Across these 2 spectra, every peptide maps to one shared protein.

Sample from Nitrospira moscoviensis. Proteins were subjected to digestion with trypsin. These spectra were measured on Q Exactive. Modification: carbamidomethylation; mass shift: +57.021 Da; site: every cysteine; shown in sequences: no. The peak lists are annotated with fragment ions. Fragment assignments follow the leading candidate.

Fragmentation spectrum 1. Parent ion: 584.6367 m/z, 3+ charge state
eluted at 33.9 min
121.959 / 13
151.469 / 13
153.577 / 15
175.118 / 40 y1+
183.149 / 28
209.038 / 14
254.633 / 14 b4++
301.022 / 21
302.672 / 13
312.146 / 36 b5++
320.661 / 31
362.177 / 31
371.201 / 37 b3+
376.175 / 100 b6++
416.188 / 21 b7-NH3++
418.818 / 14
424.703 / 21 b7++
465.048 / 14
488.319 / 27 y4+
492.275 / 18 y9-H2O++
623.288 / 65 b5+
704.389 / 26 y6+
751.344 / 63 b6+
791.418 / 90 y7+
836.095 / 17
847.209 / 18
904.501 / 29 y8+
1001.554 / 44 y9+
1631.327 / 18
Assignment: RVDHDQPLSSEVLTR, 99%

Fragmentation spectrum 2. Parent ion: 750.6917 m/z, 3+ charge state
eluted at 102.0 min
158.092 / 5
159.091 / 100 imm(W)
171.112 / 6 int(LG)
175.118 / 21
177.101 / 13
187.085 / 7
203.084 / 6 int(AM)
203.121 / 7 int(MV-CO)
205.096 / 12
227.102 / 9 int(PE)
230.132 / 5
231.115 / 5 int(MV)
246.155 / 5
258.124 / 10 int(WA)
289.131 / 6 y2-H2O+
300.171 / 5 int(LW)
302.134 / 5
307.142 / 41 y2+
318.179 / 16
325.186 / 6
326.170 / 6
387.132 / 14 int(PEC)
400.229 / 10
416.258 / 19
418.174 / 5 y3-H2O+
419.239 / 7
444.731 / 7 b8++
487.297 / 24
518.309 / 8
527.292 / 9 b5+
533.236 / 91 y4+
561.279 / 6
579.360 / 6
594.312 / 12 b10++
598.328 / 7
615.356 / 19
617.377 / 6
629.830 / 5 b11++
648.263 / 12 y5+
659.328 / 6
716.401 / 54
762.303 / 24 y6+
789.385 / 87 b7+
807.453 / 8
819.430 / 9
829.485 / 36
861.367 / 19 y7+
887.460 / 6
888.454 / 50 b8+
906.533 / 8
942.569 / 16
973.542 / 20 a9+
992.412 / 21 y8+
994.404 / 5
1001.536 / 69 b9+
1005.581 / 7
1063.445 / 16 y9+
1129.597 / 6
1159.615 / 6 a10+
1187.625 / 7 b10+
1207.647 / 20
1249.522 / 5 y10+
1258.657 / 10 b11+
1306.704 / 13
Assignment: RLGEAFDVLWAMVNDPECK, 99%
Looks chimeric with: GFLAPLHAVVSDVILTQAGLAR, charge 3, m/z 750.10; its peaks: y1+ 175.118, b2+ 205.096, y2+ 246.155, b3+ 318.179, y4+ 416.258, y5+ 487.297, y6+ 615.356, y7+ 716.401, b8+ 807.453, y8+ 829.485, y9+ 942.569, b10+ 1005.581, b12+ 1207.647, b13+ 1306.704

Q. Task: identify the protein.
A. Putative Deoxyhypusine synthase (NITMOv2_4302, A0A0K2GII3).

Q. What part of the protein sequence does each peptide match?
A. RLGEAFDVLWAMVNDPECK (44-62), RVDHDQPLSSEVLTR (154-168).

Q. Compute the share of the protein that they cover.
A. That is 34 of 368 residues, so 9%.